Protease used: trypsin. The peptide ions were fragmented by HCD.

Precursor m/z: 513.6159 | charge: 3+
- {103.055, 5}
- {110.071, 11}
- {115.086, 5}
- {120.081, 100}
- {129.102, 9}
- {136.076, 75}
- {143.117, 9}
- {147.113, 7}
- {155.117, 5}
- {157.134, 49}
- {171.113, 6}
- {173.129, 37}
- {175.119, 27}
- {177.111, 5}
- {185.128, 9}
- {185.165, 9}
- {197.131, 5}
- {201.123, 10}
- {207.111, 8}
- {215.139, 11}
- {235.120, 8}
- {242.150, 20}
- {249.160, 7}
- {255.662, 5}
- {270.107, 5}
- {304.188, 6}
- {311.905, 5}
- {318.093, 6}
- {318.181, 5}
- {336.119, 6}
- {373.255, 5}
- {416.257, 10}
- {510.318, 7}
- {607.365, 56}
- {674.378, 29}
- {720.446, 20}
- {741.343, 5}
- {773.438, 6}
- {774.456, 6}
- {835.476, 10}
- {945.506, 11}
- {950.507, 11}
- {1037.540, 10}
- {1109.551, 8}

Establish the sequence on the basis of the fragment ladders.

For precursor m/z 513.6159 and charge 3+: neutral mass 1537.826 Da.

Take water plus a proton (19.018) as the start and read the y series from the C-terminus:
y1 175.119: +156.101 = R
y3 373.255: +198.136 = a gap consistent with V + V
y4 510.318: +137.063 = H
y5 607.365: +97.047 = P
y6 720.446: +113.081 = L/I
y7 835.476: +115.030 = D
y8 950.507: +115.031 = a gap consistent with D
y9 1037.540: +87.033 = S
Last y ion to MH+: 501.29 = an open gap

With a proton (1.007) as the starting point, the b ladder from the N-terminus reads:
b2 185.128: +184.121 = a mass that would fit A + L/I
b3 242.150: +57.022 = G

b 242.150 plus y 1037.540 differs from the neutral mass plus two protons by 260.15 = a mass that would fit F + L/I

What the steps support is (184.121 Da)G(260.15 Da)S(115.031 Da)DLPH(198.136 Da)R; they leave the rest open. L is written for L/I.

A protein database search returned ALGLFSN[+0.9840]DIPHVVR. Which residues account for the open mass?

184.121 Da is AL, whose residues add up to 184.121.
260.15 Da is LF, whose residues add up to 260.152.
115.031 Da is N[+0.9840], whose residues add up to 115.027.
198.136 Da is VV, whose residues add up to 198.137.
Total: 1537.825 Da calculated, 1537.826 Da from the precursor.

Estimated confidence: 99%
Matched peaks: 175.12 -> y1, 373.26 -> y3, 510.32 -> y4, 255.66 -> y4++, 607.37 -> y5, 304.19 -> y5++, 720.45 -> y6, 835.48 -> y7, 950.51 -> y8, 1037.54 -> y9, 185.13 -> b2, 242.15 -> b3, 157.13 -> a2, 143.12 -> internal LG-CO, 171.11 -> internal LG, 235.12 -> internal PH, 318.09 -> internal SN[+0.9840]D, 318.18 -> internal GLF, 110.07 -> immonium H, 120.08 -> immonium F